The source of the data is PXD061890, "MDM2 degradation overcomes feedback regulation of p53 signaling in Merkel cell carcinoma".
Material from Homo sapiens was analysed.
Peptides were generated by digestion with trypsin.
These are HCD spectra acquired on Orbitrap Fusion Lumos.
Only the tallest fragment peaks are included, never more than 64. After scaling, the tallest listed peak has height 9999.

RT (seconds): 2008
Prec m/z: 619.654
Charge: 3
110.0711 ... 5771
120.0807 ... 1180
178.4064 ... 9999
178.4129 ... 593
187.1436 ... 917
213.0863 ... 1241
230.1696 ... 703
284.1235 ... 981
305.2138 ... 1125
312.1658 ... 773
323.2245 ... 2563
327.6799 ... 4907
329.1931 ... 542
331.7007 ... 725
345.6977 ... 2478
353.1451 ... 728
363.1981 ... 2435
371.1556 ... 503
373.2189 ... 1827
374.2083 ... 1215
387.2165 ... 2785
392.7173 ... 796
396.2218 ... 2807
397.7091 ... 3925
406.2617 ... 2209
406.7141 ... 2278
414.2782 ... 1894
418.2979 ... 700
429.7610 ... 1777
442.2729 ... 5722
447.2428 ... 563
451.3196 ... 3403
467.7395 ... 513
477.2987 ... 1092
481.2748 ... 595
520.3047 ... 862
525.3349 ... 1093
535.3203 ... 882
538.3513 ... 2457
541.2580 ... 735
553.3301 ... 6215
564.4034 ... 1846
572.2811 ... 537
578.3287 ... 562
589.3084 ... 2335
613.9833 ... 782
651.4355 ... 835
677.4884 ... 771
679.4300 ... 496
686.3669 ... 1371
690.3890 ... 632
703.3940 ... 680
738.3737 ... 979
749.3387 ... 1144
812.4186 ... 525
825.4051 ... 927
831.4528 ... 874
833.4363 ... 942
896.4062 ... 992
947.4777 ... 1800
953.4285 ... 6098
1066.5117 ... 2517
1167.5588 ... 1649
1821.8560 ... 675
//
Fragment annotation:
ion	m/z
y3 +GPR	329.1931
y5 +PY	589.3084
y6 +C[Carbamidomethyl]	749.3387
y7 +F	896.4062
y8 +G	953.4285
y9 +I	1066.5117
y10 +T	1167.5588
b1 +[TMTpro]-T	406.2617
b2 +F	553.3301
b3 +H	690.3890
b3 2+	345.6977
b4 2+ +T	396.2218
b6 2+ +IG	481.2748
y3-NH3	312.1658
y5-NH3	572.2811
b2-H2O	535.3203
b4-H2O 2+	387.2165
a2	525.3349
Imm-H	110.0711
Imm-F	120.0807
whole tag	305.2138
Peptide matches:
1. [TMTpro]-TFHTIGFC[Carbamidomethyl]PYGPR: 99%
Modified residues: a TMTpro tag on the N-terminus and carbamidomethylation on C8
Molecular formula: C80[13C]7H126N20[15N]2O21S
Matched intensity: 39%
Bond coverage: 9 of 12
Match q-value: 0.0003